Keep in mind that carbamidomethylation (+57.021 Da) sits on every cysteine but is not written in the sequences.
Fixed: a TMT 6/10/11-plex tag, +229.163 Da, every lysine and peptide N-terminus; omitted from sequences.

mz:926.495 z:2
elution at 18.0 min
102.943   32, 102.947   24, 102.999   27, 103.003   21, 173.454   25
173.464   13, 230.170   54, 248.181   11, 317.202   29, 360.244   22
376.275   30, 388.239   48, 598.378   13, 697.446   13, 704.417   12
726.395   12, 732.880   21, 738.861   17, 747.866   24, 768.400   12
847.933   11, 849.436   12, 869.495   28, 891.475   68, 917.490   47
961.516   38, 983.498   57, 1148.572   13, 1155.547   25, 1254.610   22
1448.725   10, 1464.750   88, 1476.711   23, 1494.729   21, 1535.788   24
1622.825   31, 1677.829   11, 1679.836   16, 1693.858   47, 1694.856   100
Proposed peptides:
  SAPIVGDQEQAEK with a sodium ion in place of a proton (+21.982 Da); the site is not settled (very likely, 90%)
Protein: A-kinase anchor protein 3 (AKAP3, O75969); Position in protein: 575-587; Measured neutral mass: 1850.975 Da
Peak labels: intact tag = 230.170, b1 = 317.202, a2 = 360.244, y1 = 376.275, b2 = 388.239, b4 = 598.378, b5 = 697.446, y4 = 704.417, y11++ = 732.880, y12++ = 768.400, b7 = 891.475, p-H2O++ = 917.490, y6 = 961.516, b9 = 1148.572, y8 = 1155.547, y9 = 1254.610, a12 = 1448.725, y11 = 1464.750, b12 = 1476.711, y12 = 1535.788

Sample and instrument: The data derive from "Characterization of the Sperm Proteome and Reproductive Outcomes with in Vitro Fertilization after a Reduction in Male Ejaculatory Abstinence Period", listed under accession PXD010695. Derived from Homo sapiens. Digested with trypsin. Instrument: Orbitrap Fusion; fragmentation: HCD.